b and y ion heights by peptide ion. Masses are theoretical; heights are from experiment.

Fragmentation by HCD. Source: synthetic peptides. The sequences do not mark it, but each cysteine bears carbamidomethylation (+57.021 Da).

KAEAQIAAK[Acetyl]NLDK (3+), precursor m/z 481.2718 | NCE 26
147.113 40 y1
200.139 10 b2
262.140 70 y2
264.642 150 b5^2+
321.184 80 b6^2+
329.182 30 b3
330.190 50 y5^2+
356.703 60 b7^2+
365.708 110 y6^2+
375.224 40 y3
400.219 80 b4
401.227 170 y7^2+
457.769 30 y8^2+
489.267 180 y4
528.278 879 b5
590.838 10 b11^2+
641.362 589 b6
659.372 320 y5
712.399 110 b7
730.409 999 y6
783.436 50 b8
801.446 669 y7
914.531 80 y8
953.541 10 b9

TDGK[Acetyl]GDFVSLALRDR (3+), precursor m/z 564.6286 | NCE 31
175.119 70 y1
217.082 100 b2
274.103 10 b3
290.146 10 y2
415.746 20 y7^2+
444.209 20 b4
465.280 30 y8^2+
538.814 240 y9^2+
596.328 110 y10^2+
624.838 999 y11^2+
630.368 10 y5
709.891 170 y12^2+
738.402 739 y13^2+
795.915 170 y14^2+
830.484 10 y7

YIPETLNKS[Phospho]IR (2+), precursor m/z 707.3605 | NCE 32
175.119 140 y1
277.155 240 b2
288.203 260 y2
456.239 70 y7^2+
569.287 999 y9^2+
810.423 60 y6
911.471 120 y7
1137.566 529 y9

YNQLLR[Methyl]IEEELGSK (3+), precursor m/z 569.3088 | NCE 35
147.113 390 y1
234.145 480 y2
278.114 380 b2
291.166 729 y3
404.250 450 y4
406.172 110 b3
533.293 150 y5
537.793 310 y9^2+
594.335 919 y10^2+
650.877 689 y11^2+
662.336 190 y6
714.906 999 y12^2+
771.928 899 y13^2+
791.378 140 y7
904.462 150 y8
1300.747 30 y11

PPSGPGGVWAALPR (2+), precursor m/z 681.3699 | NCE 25
195.113 20 b2
272.172 90 y2
282.145 40 b3
339.166 90 b4
385.256 40 y3
456.293 20 y4
512.290 20 y10^2+
527.330 20 y5
540.801 80 y11^2+
584.317 30 y12^2+
632.844 999 y13^2+
649.330 60 b8
713.409 130 y6
869.499 20 y8
906.447 20 b10
926.521 20 y9
977.484 20 b11
1023.573 130 y10
1080.595 110 y11
1090.568 120 b12
1167.627 190 y12
1264.680 100 y13

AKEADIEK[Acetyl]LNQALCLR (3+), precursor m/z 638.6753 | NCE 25
175.119 150 y1
200.139 130 b2
281.163 50 y4^2+
288.203 80 y2
380.710 60 y6^2+
437.732 150 y7^2+
448.234 450 y3
464.243 490 b8^2+
515.246 50 b5
520.785 60 b9^2+
561.318 849 y4
577.806 170 b10^2+
579.327 170 y9^2+
628.330 270 b6
632.355 999 y5
641.836 559 b11^2+
643.848 60 y10^2+
677.354 330 b12^2+
757.373 160 b7
760.413 529 y6
874.456 759 y7
927.478 529 b8
987.540 170 y8
1040.562 250 b9
1154.605 120 b10
1353.701 50 b12

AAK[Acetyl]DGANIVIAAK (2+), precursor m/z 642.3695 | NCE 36
143.081 290 b2
147.113 460 y1
218.150 390 y2
289.187 809 y3
313.187 809 b3
402.271 829 y4
428.214 90 b4
501.340 480 y5
556.273 30 b6
571.332 40 y11^2+
614.424 150 y6
670.315 70 b7
728.466 280 y7
783.400 120 b8
799.504 120 y8
856.525 759 y9
882.468 30 b9
971.552 999 y10
1141.658 90 y11

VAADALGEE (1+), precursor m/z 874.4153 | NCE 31
148.060 210 y1
171.113 460 b2
242.150 240 b3
277.103 120 y2
334.124 190 y3
357.177 899 b4
428.214 999 b5
447.209 330 y4
518.246 140 y5
541.298 410 b6
598.320 180 b7
727.362 140 b8

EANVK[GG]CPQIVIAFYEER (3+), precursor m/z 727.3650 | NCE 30
175.119 140 y1
201.087 80 b2
304.162 120 y2
315.130 200 b3
372.172 40 y5^2+
414.198 110 b4
433.204 90 y3
521.243 160 b8^2+
570.308 30 y9^2+
577.785 120 b9^2+
596.267 310 y4
627.319 70 b10^2+
656.336 120 b5
682.864 60 y11^2+
719.380 40 b12^2+
743.336 699 y5
762.879 50 y12^2+
814.373 959 y6
816.367 160 b6
927.457 999 y7
1026.526 609 y8
1041.478 140 b8
1139.609 190 y9
1154.562 50 b9
1253.631 30 b10
1364.721 100 y11